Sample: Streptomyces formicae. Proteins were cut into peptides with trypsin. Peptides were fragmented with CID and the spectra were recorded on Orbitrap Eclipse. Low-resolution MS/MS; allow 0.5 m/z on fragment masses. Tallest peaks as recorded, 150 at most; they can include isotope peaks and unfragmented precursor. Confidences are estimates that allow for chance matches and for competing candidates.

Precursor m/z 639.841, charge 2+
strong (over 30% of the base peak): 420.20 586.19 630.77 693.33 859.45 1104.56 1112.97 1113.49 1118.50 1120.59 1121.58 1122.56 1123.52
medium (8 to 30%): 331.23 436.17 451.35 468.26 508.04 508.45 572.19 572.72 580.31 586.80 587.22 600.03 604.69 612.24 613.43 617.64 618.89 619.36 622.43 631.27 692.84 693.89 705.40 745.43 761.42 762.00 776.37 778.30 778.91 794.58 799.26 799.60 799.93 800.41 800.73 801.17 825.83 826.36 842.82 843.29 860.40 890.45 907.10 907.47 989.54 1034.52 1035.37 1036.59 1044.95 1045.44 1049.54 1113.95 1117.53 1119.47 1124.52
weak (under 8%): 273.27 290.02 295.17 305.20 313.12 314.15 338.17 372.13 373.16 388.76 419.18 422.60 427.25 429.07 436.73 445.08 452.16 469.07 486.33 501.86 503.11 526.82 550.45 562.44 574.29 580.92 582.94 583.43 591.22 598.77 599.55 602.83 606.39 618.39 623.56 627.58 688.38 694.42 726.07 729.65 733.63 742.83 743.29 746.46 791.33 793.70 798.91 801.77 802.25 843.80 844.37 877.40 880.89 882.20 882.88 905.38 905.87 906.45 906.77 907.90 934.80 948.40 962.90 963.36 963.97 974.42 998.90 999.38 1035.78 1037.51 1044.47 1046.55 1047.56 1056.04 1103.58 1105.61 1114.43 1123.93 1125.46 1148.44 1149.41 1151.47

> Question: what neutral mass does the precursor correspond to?
Evaluating 2 × (m/z − 1.00728) gives 1277.667 Da.

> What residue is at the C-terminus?
R, that is, arginine.

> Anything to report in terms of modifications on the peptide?
Yes, the peptide bears a TMTpro tag on the N-terminus.

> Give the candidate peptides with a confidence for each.
[TMTpro]-DWVANVDR, probability 99%

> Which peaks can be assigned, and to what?
- y2, 290.02
- b1, 420.20
- y5, 574.29
- b2, 606.39
- prec-H2O^2, 630.77
- b3, 705.40
- b4, 776.37
- y7, 859.45
- y7 13C, 860.40
- b5, 890.45
- b6, 989.54
- b7, 1104.56
- b7 13C, 1105.61